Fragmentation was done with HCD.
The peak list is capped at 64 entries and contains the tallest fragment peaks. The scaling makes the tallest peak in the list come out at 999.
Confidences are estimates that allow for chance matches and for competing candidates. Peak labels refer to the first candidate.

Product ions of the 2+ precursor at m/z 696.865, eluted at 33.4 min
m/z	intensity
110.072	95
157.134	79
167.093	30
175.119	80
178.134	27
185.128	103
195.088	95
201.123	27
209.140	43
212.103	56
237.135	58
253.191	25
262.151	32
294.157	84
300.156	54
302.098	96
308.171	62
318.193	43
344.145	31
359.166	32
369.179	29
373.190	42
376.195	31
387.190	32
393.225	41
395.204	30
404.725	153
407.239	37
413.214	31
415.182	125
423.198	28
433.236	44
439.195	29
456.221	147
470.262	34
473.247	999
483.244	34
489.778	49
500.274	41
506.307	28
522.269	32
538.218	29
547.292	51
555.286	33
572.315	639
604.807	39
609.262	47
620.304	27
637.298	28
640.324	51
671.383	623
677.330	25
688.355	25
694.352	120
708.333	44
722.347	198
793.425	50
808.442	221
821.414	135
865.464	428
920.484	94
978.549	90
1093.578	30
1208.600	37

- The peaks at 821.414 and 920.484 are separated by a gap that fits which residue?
  Measured gap 99.070 versus residue mass 99.068: a match to valine (V).

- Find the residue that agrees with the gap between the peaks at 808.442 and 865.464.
  The gap equals 57.022 and corresponds to glycine (G), which has a residue mass of 57.021.

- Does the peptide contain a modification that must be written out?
  Modifications to report: none.

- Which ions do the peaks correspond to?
  175.119 y1 +R | 262.151 y2 +S | 376.195 y3 +N | 473.247 y4 +P | 572.315 y5 +V | 671.383 y6 +V | 808.442 y7 +H | 404.725 y7++ | 865.464 y8 +G | 433.236 y8++ | 978.549 y9 +L | 489.778 y9++ | 1093.578 y10 +D | 547.292 y10++ | 1208.600 y11 +D | 604.807 y11++ | 640.324 y12++ +A | 185.128 b2 +LA | 300.156 b3 +D | 415.182 b4 +D | 722.347 b7 +LGH | 821.414 b8 +V | 920.484 b9 +V | 359.166 y3-NH3 | 456.221 y4-NH3 | 555.286 y5-NH3 | 157.134 a2 | 387.190 a4 | 694.352 a7 | 793.425 a8 | 688.355 precursor-NH3++ | 167.093 int GH-CO | 195.088 int GH | 209.140 int HV-CO | 212.103 int PN | 237.135 int HV | 294.157 int GHV | 302.098 int ADD | 308.171 int LGH | 344.145 int DDL | 393.225 int GHVV | 407.239 int LGHV | 423.198 int DLGH | 110.072 Imm-H

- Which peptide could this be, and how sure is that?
  1. LADDLGHVVPNSR [0.99]